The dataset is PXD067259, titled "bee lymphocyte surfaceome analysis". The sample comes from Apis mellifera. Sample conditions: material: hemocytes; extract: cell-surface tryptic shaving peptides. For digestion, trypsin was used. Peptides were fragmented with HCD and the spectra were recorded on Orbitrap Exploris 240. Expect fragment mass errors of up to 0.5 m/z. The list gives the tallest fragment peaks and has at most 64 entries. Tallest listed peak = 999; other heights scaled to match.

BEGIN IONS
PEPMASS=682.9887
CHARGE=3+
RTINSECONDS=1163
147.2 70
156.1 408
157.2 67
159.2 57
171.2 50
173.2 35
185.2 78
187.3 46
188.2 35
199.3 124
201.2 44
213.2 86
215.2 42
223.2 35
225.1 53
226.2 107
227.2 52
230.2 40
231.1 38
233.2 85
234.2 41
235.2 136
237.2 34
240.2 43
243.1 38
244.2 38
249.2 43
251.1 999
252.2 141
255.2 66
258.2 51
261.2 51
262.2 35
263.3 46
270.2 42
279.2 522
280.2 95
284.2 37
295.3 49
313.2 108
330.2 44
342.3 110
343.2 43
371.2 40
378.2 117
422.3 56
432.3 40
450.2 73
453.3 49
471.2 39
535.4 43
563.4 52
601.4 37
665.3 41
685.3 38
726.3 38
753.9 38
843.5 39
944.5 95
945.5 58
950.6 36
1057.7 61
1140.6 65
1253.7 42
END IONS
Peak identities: y1 at 156.1; y2 at 255.2; y3 at 342.3; y8 at 843.5; y9 at 944.5; y10 at 1057.7; y14++ at 753.9; b2 at 279.2; b3 at 378.2; y2-H2O at 237.2; y4-NH3 at 453.3; b2-H2O at 261.2; a2 at 251.1; y9 isotope at 945.5
Sequences that fit:
1. DYVYPQSHITSANTQSVH (prob. 0.99)
PTMs: none | Formula: C89H131N25O31 | Calculated mass: 2045.9443 Da | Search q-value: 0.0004 | From protein: Uncharacterized protein LOC552728 (LOC552728, A0A7M7MPW4) | Protein positions: 187-204 | Species: Apis mellifera | Measured neutral mass: 2045.944 Da | Specificity: one end was not made by the enzyme | Residues whose order the peaks leave open: D1-Y2, P5-H8, S11-Q15